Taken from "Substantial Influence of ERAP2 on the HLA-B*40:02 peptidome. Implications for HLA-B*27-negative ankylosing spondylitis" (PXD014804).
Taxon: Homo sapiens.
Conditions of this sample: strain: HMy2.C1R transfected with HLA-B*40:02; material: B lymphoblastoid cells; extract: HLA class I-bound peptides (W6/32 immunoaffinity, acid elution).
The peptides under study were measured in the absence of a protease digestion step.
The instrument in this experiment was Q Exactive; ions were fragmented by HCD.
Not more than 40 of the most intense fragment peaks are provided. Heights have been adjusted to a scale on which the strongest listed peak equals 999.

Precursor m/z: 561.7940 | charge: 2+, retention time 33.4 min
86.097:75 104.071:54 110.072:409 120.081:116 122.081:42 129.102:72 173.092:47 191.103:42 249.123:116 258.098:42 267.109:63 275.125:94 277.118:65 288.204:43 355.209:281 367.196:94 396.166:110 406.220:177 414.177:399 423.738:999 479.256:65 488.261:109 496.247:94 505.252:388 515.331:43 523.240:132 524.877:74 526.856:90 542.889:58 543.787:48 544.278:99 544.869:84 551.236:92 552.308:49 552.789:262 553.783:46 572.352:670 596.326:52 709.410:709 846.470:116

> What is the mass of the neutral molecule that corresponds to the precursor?
1121.573 Da = 2 × (m/z − 1.00728).

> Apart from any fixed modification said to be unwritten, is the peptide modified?
None to report.

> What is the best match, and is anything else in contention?
#1 FEHHGQVRL: secure

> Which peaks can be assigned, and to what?
y2 288.204
y4 515.331
y5 572.352
y6 709.410
y6 2+ 355.209
y7 846.470
y7 2+ 423.738
y8 2+ 488.261
b2 277.118
b3 414.177
b4 551.236
b8 2+ 496.247
y8-H2O 2+ 479.256
b3-H2O 396.166
a2 249.123
a4 523.240
precursor-H2O 2+ 552.789
internal EH 267.109
internal HH 275.125
imm L/I 86.097
imm H 110.072
imm F 120.081

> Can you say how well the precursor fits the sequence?
Calculated m/z 561.7938 implies an error of +0.4 ppm.